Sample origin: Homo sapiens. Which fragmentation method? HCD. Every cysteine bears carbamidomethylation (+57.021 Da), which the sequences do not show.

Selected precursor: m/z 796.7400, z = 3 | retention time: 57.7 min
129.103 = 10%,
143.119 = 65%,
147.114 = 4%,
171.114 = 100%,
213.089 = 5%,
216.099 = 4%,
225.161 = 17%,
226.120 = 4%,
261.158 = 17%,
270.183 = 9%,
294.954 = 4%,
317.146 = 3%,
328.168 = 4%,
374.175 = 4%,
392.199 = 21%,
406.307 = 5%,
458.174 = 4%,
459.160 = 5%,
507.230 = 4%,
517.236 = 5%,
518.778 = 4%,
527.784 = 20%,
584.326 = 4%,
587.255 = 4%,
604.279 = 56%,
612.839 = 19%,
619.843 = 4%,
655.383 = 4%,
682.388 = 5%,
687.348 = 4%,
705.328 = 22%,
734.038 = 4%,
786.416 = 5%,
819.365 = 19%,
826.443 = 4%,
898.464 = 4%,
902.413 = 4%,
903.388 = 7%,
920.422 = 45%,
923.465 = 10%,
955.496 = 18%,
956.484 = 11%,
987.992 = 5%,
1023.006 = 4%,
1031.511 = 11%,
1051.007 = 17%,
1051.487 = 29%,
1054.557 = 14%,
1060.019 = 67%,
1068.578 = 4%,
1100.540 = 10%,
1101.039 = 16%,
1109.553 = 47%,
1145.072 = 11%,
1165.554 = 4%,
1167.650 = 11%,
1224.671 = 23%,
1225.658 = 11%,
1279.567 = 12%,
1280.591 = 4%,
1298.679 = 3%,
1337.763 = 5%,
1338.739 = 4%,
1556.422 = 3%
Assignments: [(147.11, "y1+"), (261.16, "y2+"), (392.20, "y3+"), (507.23, "y4+"), (604.28, "y5+"), (705.33, "y6+"), (819.37, "y7+"), (920.42, "y8+"), (1279.57, "y11+"), (923.47, "y16++"), (987.99, "y17++"), (1031.51, "y18++"), (1060.02, "y19++"), (1109.55, "y20++"), (1145.07, "y21++"), (171.11, "b2+"), (270.18, "b3+"), (786.42, "b8+"), (1224.67, "b12+"), (612.84, "b12++"), (1337.76, "b13+"), (129.10, "y1-H2O+"), (587.26, "y5-NH3+"), (902.41, "y8-H2O+"), (903.39, "y8-NH3+"), (1051.01, "y19-H2O++"), (1100.54, "y20-H2O++"), (1101.04, "y20-NH3++"), (143.12, "a2+"), (213.09, "PD internal"), (216.10, "TN internal"), (317.15, "TNT internal"), (458.17, "PDMN internal")]
Best match: VAVGSESRPLIDLMTNTPDMNK, probability 99%
PTMs: none
Molecular formula: C100H170N28O35S2
Monoisotopic mass: 2387.1825 Da
Precursor error: +6.6 ppm
Intensity explained: 75%
Bond coverage: 18 of 21
Taxon: Homo sapiens
Precursor neutral mass: 2387.198 Da
Order not fixed by the main ion series: S7-R8, P9-I11